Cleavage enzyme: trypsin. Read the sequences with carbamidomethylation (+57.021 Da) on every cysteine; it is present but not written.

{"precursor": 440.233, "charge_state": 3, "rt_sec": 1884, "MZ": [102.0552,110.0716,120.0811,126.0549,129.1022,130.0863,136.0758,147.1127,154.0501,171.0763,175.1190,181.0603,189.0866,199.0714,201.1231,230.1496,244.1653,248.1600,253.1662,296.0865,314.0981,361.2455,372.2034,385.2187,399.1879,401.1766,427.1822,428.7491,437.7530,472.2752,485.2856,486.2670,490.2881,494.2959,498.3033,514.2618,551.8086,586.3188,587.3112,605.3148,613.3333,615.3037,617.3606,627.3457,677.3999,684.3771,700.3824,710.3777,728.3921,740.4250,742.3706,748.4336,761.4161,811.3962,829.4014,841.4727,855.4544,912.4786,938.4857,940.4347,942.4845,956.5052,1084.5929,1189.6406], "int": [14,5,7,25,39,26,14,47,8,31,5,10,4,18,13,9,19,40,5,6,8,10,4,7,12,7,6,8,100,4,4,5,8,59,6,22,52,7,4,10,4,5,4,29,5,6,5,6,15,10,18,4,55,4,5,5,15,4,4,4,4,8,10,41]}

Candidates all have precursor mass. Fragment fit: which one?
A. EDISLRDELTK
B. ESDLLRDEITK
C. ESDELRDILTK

Chosen: B (ESDLLRDEITK). Matched b and y ions: 9 for A, 11 for B and 6 for C.

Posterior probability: 0.99
Peak labels:
y1 147.1127
y2 248.1600
y3 361.2455
y4 490.2881
y5 605.3148
y6 761.4161
y7^2 437.7530
y8^2 494.2959
y9^2 551.8086
y10 1189.6406
b7 829.4014
y1-H2O 129.1022
y1-NH3 130.0863
y2-H2O 230.1496
y4-H2O 472.2752
y6-H2O^2 372.2034
y7-H2O^2 428.7491
y8-H2O^2 485.2856
y9-H2O 1084.5929
y10-H2O^2 586.3188
b2-H2O 199.0714
b3-H2O 314.0981
b4-H2O 427.1822
b7-H2O 811.3962
b8-H2O 940.4347
a1 102.0552
a2 189.0866
LRD internal 385.2187
RDE internal 401.1766
DLLR internal 498.3033
LRDE internal 514.2618